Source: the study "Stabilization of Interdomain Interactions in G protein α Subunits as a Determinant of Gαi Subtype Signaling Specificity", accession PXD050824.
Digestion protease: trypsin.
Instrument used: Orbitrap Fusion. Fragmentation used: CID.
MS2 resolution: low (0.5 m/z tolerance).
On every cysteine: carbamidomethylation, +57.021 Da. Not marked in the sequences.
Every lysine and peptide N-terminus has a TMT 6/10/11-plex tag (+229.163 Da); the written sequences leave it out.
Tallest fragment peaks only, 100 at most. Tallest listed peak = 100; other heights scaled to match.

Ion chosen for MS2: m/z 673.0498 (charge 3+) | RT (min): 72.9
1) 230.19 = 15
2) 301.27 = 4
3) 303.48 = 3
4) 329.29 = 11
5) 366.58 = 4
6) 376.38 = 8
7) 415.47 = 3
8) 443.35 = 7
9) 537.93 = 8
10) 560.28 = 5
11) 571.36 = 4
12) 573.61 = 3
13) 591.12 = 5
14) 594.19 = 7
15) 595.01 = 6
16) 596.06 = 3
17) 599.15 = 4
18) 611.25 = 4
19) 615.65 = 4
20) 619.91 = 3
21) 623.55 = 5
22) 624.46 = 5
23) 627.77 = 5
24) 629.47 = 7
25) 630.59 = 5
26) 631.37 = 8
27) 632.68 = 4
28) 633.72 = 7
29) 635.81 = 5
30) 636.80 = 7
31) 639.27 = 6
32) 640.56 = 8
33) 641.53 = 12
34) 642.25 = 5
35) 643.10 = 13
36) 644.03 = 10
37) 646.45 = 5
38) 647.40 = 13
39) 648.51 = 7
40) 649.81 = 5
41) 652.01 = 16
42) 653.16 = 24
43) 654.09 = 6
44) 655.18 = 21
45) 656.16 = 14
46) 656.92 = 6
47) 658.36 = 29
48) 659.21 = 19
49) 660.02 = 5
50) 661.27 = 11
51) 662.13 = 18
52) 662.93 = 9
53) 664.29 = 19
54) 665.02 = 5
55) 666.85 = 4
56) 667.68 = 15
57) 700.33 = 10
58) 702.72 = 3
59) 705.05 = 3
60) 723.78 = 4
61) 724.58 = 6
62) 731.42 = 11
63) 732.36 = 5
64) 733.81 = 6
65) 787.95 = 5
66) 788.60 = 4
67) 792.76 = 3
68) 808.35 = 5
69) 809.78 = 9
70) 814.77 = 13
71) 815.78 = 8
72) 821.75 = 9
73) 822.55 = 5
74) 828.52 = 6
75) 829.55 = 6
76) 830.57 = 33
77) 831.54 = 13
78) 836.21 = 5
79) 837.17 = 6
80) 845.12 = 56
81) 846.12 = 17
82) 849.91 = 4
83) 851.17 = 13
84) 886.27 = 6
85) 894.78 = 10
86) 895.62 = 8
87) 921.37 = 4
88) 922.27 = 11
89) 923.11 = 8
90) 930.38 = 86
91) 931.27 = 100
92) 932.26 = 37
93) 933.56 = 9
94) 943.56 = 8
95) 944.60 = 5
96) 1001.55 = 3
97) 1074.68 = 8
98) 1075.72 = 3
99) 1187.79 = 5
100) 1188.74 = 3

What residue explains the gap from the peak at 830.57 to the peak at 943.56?
That is a gap of 112.99, so it matches leucine or isoleucine (L/I) (residue mass 113.08).

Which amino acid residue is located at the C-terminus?
K, lysine.

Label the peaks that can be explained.
* 376.38 = y1 +K
* 646.45 = y3 +NR
* 1074.68 = y8
* 537.93 = y8 2+
* 1187.79 = y9 +I
* 787.95 = y12 2+ +QCV
* 845.12 = y13 2+ +N
* 329.29 = b1 +V
* 443.35 = b2 +N
* 571.36 = b3 +Q
* 731.42 = b4 +C
* 830.57 = b5 +V
* 943.56 = b6 +I
* 821.75 = b13 2+
* 301.27 = a1
* 732.36 = b4 13C
* 831.54 = b5 13C
* 944.60 = b6 13C
* 1075.72 = y8 13C
* 1188.74 = y9 13C

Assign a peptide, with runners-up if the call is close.
VNQCVIGTAQANRK - 0.99

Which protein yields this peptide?
Kinesin-like protein KIFC1 (KIFC1, Q9BW19), residues 660 to 673.

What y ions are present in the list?
y1, y3, y8, y9, y12 and y13.

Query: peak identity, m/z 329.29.
Peak at m/z 329.29, assigned b1: the first residue (V), charge 1+.

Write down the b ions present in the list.
b1, b2, b3, b4, b5, b6 and b13.